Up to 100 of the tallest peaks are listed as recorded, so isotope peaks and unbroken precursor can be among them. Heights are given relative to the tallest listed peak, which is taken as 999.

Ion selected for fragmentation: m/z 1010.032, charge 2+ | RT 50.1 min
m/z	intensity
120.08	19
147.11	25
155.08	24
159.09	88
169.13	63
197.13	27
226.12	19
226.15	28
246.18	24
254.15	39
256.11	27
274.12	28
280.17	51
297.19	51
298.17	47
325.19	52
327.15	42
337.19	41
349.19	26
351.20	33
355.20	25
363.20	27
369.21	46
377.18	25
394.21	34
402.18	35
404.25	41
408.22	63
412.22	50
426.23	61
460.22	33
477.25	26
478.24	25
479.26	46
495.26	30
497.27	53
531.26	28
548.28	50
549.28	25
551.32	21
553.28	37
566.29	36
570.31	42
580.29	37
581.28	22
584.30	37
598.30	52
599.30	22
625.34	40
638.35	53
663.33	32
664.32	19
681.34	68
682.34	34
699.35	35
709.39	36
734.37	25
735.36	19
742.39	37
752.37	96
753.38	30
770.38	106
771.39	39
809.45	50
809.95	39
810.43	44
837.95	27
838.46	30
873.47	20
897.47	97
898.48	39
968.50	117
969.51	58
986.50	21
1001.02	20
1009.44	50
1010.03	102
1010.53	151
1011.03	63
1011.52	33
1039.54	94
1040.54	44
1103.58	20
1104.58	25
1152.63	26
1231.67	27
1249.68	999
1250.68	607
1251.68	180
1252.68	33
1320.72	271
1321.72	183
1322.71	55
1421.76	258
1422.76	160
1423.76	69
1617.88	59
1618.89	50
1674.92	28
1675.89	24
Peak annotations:
| m/z | ion |
|---|---|
| 147.11 | y1 |
| 246.18 | y2 |
| 404.25 | y4 |
| 551.32 | y5 |
| 638.35 | y6 |
| 709.39 | y7 |
| 810.43 | y8 |
| 897.47 | y9 |
| 968.50 | y10 |
| 1039.54 | y11 |
| 1152.63 | y12 |
| 1249.68 | y13 |
| 625.34 | y13^2+ |
| 1320.72 | y14 |
| 1421.76 | y15 |
| 1617.88 | y17 |
| 809.45 | y17^2+ |
| 1674.92 | y18 |
| 837.95 | y18^2+ |
| 873.47 | y19^2+ |
| 274.12 | b2 |
| 402.18 | b4 |
| 598.30 | b6 |
| 699.35 | b7 |
| 770.38 | b8 |
| 1231.67 | y13-H2O |
| 256.11 | b2-H2O |
| 327.15 | b3-H2O |
| 580.29 | b6-H2O |
| 681.34 | b7-H2O |
| 752.37 | b8-H2O |
| 1104.58 | b12-H2O |
| 570.31 | a6 |
| 742.39 | a8 |
| 1001.02 | parent-H2O^2+ |
| 1010.03 | parent^2+ |
| 155.08 | internal GP |
| 169.13 | internal PV-CO |
| 197.13 | internal PV |
| 226.12 | internal AGP |
| 254.15 | internal GPV |
| 280.17 | internal PVT-H2O |
| 298.17 | internal PVT |
| 325.19 | internal AGPV |
| 355.20 | internal GPVT |
| 369.21 | internal PVTA |
| 120.08 | Imm-F |
| 159.09 | Imm-W |
| 599.30 | b6 isotope |
| 682.34 | b7-H2O isotope |
| 753.38 | b8-H2O isotope |
| 771.39 | b8 isotope |
| 809.95 | y17^2+ isotope |
| 838.46 | y18^2+ isotope |
| 898.48 | y9 isotope |
| 969.51 | y10 isotope |
| 1010.53 | parent^2+ isotope |
| 1011.03 | parent^2+ 2nd isotope |
| 1040.54 | y11 isotope |
| 1250.68 | y13 isotope |
| 1251.68 | y13 2nd isotope |
| 1252.68 | y13 3rd isotope |
| 1321.72 | y14 isotope |
| 1322.71 | y14 2nd isotope |
| 1422.76 | y15 isotope |
| 1423.76 | y15 2nd isotope |
| 1618.89 | y17 isotope |
Proposed sequence: WSAGPVTAPLAASTASFSAVK
Reliability: secure
Chemical formula: C92H143N23O28 | Bond coverage: 17 of 20

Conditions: Sample from Homo sapiens. Fragmentation type: HCD.